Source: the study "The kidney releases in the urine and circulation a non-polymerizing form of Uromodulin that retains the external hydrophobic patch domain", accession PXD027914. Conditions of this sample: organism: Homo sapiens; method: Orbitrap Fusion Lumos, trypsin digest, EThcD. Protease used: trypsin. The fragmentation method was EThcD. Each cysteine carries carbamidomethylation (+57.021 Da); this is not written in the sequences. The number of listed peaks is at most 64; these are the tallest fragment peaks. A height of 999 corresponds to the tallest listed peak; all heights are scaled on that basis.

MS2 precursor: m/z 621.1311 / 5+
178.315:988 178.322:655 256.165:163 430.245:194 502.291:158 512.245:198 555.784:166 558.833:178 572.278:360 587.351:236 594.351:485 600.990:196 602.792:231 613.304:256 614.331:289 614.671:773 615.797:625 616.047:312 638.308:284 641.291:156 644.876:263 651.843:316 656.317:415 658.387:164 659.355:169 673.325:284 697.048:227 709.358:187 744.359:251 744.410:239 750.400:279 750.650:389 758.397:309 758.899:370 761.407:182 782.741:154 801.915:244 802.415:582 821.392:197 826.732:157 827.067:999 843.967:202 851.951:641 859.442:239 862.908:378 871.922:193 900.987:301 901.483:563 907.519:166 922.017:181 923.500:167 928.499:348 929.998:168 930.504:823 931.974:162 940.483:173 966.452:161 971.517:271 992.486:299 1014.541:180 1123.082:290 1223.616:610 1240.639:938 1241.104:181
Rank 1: SSQHIYAQVISADGNKVLASASTLDKELR (low)
Fragment ions:
555.784,b10-NH3²⁺
600.990,z17³⁺
651.843,c12²⁺
709.358,c13²⁺
782.741,c23³⁺
900.987,z17²⁺
901.483,c26³⁺
928.499,z26³⁺
1123.082,c22²⁺